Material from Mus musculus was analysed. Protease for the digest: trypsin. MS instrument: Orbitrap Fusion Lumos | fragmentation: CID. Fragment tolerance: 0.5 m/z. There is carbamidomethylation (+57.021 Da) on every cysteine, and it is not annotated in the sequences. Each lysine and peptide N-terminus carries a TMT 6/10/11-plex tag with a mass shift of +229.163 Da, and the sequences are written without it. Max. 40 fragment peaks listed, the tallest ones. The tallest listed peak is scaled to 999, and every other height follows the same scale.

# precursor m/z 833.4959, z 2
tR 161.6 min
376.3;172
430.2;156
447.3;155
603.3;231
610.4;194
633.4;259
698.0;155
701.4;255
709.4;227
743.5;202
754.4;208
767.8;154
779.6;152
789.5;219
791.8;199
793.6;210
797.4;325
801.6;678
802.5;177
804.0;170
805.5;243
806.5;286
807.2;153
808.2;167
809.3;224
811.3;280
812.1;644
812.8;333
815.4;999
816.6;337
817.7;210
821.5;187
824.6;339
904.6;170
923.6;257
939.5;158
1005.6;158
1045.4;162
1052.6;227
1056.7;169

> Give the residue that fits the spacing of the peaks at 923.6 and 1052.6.
Here the gap is 129.0, a match for glutamate (E) with its residue mass of 129.0.

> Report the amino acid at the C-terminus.
Lysine (K).

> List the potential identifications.
AELAETIVYAK 99%

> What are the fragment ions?
824.6 precursor-H2O++; 923.6 y6; 805.5 y5-NH3; 1052.6 y7; 709.4 y4; 743.5 b5; 610.4 y3; 376.3 y1; 1056.7 b8; 939.5 b7-H2O; 430.2 b2; 447.3 y2

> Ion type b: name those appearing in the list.
b2, b5 and b8.

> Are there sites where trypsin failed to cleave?
Missed sites: 0.

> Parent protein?
Coiled-coil domain-containing protein 3 (Ccdc3, Q9D6Y1), residues 37 to 47.

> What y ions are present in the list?
y1, y2, y3, y4, y6 and y7.